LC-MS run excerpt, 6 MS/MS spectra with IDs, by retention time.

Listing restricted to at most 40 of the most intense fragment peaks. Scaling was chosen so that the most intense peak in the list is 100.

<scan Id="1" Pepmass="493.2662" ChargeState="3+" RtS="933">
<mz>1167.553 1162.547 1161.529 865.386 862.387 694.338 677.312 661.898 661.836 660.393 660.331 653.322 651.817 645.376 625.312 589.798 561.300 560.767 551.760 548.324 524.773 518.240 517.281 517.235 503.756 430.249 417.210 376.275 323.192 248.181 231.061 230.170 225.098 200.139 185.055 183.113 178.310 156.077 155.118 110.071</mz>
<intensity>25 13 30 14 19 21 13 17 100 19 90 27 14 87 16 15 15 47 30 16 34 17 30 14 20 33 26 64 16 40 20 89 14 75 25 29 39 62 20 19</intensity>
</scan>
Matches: {"[TMT6plex]-AESC[Carbamidomethyl]RPGDK[TMT6plex]": "confident"}
Bond coverage: 6 of 8; Termini: one end was not made by the enzyme
Peak labels: 230.17 is cleaved tag, 323.19 is y4^2+, 376.28 is y1, 417.21 is b5^2+, 430.25 is b2, 517.28 is b3, 524.77 is y7^2+, 548.32 is y3, 551.76 is b8^2+, 645.38 is y4, 677.31 is b4

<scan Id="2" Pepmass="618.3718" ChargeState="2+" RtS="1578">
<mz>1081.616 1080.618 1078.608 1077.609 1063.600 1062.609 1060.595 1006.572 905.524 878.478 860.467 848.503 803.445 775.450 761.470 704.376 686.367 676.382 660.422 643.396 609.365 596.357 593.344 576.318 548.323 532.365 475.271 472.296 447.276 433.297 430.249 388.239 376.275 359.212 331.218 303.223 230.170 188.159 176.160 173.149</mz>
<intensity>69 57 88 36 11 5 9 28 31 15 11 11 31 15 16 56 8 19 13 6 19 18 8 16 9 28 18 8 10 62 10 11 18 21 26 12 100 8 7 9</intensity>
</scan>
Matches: {"[TMT6plex]-TGSTQVGK[TMT6plex]": "confident"}
Bond coverage: 7 of 7; Termini: one end was not made by the enzyme
Peak labels: 230.17 is cleaved tag, 303.22 is a1, 331.22 is b1, 376.28 is y1, 388.24 is b2, 433.30 is y2, 447.28 is a3, 475.27 is b3, 532.37 is y3, 548.32 is a4, 576.32 is b4, 609.37 is parent-H2O^2+, 643.40 is y4-NH3, 660.42 is y4, 676.38 is a5, 686.37 is b5-H2O, 704.38 is b5, 761.47 is y5, 775.45 is a6, 803.45 is b6, 848.50 is y6, 860.47 is b7, 905.52 is y7

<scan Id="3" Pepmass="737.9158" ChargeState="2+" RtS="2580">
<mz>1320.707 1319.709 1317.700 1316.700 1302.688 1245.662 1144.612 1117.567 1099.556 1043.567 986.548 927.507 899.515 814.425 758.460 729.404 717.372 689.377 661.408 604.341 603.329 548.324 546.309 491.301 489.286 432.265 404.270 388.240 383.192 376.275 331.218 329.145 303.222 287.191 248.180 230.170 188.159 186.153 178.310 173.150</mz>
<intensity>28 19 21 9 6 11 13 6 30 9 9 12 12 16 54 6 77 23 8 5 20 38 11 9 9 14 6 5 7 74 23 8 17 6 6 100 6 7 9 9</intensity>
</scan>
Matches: {"[TMT6plex]-TTGGGNPIGDK[TMT6plex]": "confident"}
Bond coverage: 10 of 10; Termini: one end was not made by the enzyme
Peak labels: 230.17 is cleaved tag, 303.22 is a1, 331.22 is b1, 376.28 is y1, 383.19 is internal PIGD, 404.27 is a2, 432.27 is b2, 489.29 is b3, 491.30 is y2, 546.31 is b4, 548.32 is y3, 603.33 is b5, 661.41 is y4, 689.38 is a6, 717.37 is b6, 729.40 is parent-NH3^2+, 758.46 is y5, 814.43 is b7, 899.52 is a8, 927.51 is b8, 986.55 is y8, 1043.57 is y9, 1099.56 is b10, 1144.61 is y10

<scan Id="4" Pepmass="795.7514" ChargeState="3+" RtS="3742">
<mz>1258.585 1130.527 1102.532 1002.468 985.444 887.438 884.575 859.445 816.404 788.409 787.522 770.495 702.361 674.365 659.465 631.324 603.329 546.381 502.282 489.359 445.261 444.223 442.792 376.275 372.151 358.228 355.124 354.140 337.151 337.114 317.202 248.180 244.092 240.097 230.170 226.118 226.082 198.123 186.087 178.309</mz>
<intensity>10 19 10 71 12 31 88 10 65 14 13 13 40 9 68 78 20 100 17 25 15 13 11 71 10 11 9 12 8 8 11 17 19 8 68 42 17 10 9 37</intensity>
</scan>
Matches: {"[TMT6plex]-SQGEANADQQNEPQLGLK[TMT6plex]": "confident"}
Bond coverage: 16 of 17; Termini: one end was not made by the enzyme
Peak labels: 186.09 is internal QG, 198.12 is internal PQ-CO, 226.12 is internal PQ, 230.17 is cleaved tag, 244.09 is internal DQ, 317.20 is b1, 372.15 is internal DQQ, 376.28 is y1, 442.79 is y6^2+, 445.26 is b2, 489.36 is y2, 502.28 is b3, 546.38 is y3, 603.33 is a4, 631.32 is b4, 659.47 is y4, 674.37 is a5, 702.36 is b5, 770.50 is y5-NH3, 787.52 is y5, 788.41 is a6, 816.40 is b6, 859.45 is a7, 884.58 is y6, 887.44 is b7, 985.44 is b8-NH3, 1002.47 is b8, 1102.53 is a9, 1130.53 is b9, 1258.59 is b10

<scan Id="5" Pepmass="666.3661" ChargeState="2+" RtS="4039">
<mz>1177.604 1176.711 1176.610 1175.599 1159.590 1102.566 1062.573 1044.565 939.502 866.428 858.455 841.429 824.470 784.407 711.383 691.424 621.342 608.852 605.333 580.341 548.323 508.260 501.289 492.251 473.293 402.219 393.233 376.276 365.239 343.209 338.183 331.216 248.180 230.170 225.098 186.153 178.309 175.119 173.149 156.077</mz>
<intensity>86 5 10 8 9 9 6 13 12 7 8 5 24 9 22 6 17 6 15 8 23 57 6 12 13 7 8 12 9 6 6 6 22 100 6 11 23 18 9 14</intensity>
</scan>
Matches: {"[TMT6plex]-YDLYGK[TMT6plex]D": "confident"}
Bond coverage: 5 of 6; Termini: one end was not made by the enzyme
Peak labels: 230.17 is cleaved tag, 365.24 is a1, 393.23 is b1, 473.29 is y2-H2O, 508.26 is b2, 548.32 is y3, 621.34 is b3, 711.38 is y4, 784.41 is b4, 824.47 is y5, 841.43 is b5, 939.50 is y6

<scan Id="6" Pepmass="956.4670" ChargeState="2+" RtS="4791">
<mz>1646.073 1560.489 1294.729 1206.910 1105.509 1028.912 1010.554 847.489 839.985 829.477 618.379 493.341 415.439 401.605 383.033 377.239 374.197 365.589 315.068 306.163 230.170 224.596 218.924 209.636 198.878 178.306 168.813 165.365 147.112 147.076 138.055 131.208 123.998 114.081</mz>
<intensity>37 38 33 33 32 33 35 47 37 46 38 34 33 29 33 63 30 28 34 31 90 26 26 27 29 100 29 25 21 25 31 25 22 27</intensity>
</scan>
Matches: {"[TMT6plex]-FIQQTYPSGGEEQAQ": "fairly confident"}
Bond coverage: 5 of 14; Termini: one end was not made by the enzyme
Peak labels: 147.08 is y1, 230.17 is cleaved tag, 377.24 is b1, 618.38 is b3, 829.48 is b5-H2O, 847.49 is b5, 1010.55 is b6

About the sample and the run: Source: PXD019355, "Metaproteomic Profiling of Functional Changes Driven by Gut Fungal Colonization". The analysed material came from Mus musculus. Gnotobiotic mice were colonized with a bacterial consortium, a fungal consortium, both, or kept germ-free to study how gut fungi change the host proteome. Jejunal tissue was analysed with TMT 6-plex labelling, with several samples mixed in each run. The sample: material: jejunal tissue. Proteolysis: trypsin. For these measurements the instrument was Orbitrap Fusion Lumos and fragmentation was done by HCD.